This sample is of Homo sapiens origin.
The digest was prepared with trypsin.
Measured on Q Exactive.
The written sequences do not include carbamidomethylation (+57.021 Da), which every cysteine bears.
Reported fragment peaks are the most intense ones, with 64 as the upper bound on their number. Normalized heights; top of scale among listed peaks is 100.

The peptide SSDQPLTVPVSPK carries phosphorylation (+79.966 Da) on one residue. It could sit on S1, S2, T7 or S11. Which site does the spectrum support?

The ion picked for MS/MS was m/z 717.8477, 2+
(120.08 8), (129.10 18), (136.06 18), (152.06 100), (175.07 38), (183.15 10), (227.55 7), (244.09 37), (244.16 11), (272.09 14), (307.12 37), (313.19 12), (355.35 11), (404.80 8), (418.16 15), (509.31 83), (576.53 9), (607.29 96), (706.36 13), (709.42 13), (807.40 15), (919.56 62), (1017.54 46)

Result: site S11, SSDQPLTVPVS[Phospho]PK. Placement on S11 fits y5+ at 607.29 and y6+ at 706.36; placement on T7 does not. A modification at S11 accounts for b2+ at 175.07, y5+ at 607.29 and y9+ at 1017.54, whereas one at S2 does not. Take b2+ at 175.07, y5+ at 607.29 and y9+ at 1017.54: this evidence fits S11 and not S1.

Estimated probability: 99%
Ions assigned: {"129.10": "y1-H2O+", "175.07": "b2+", "244.09": "int. DQ", "244.16": "y2+", "272.09": "b3-H2O+", "313.19": "y3-H3PO4+", "418.16": "b4+", "509.31": "y5-H3PO4+", "607.29": "y5+", "706.36": "y6+", "709.42": "y7-H3PO4+", "807.40": "y7+", "919.56": "y9-H3PO4+", "1017.54": "y9+"}